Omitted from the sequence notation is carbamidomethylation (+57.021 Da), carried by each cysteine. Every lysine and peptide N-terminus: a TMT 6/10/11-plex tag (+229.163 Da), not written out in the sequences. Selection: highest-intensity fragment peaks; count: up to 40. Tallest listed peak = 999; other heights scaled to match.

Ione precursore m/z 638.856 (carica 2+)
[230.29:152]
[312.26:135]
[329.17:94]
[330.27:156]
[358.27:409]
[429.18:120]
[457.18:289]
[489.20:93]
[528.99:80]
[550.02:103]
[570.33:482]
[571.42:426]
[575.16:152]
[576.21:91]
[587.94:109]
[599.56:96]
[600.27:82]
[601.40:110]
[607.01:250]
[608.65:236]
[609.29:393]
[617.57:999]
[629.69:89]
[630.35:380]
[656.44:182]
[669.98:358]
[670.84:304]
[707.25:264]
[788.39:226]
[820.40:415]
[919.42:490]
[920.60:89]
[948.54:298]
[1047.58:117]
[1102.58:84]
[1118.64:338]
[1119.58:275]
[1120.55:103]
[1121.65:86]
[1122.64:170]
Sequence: QVLAFCPGR
Posterior probability: 0.99
Formula: C54[13C]4H94N15[15N]O14S
Intensity explained: 39%
Cleavages seen: 6 of 8
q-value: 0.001
Taxon: Paratrimastix pyriformis
Measured neutral mass: 1275.697 Da
What each peak is: 919.42 y8, 570.33 b3, 820.40 y7, 358.27 b1, 948.54 b6, 457.18 b2, 707.25 y6, 788.39 b5, 330.27 a1, 429.18 a2, 329.17 y3, 489.20 y4, 629.69 precursor-H2O(2+), 920.60 y8 13C, 1102.58 b8

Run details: Taxon: Paratrimastix pyriformis. Sample conditions: material: cells; tmt channels: differential centrifugation subcellular fractions (LOPIT). Cleavage enzyme: trypsin. The spectra come from Orbitrap Fusion, and fragmentation was by CID. MS2 resolution: low (0.5 m/z tolerance).